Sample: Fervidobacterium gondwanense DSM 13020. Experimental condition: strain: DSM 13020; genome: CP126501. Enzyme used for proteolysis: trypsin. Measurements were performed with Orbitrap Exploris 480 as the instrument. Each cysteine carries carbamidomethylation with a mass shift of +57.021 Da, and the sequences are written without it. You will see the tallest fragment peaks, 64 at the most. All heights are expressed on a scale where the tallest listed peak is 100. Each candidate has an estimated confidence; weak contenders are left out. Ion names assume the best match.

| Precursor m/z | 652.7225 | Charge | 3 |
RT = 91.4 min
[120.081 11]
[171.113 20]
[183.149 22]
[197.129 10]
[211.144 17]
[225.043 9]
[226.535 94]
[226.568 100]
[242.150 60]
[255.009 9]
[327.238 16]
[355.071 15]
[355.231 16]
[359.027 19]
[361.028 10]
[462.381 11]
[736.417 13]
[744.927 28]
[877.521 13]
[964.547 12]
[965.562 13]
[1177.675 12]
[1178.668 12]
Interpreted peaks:
120.08	imm(F)
171.11	b2+
242.15	b3+
327.24	a4+
355.23	b4+
736.42	y15-NH3++
744.93	y15++
877.52	y8+
964.55	y9+
1177.68	y12+
1178.67	y12+ isotope
Proposed peptide: IGALLPLTGGVSAFGDLVKK
Match confidence: 90%
Also possible: -
Mods: none
Theoretical neutral mass: 1955.1455 Da
Share of listed intensity explained: 39%
Backbone bonds with an ion: 7 of 19
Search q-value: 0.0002
Species: Fervidobacterium gondwanense
Precursor neutral mass: 1955.146 Da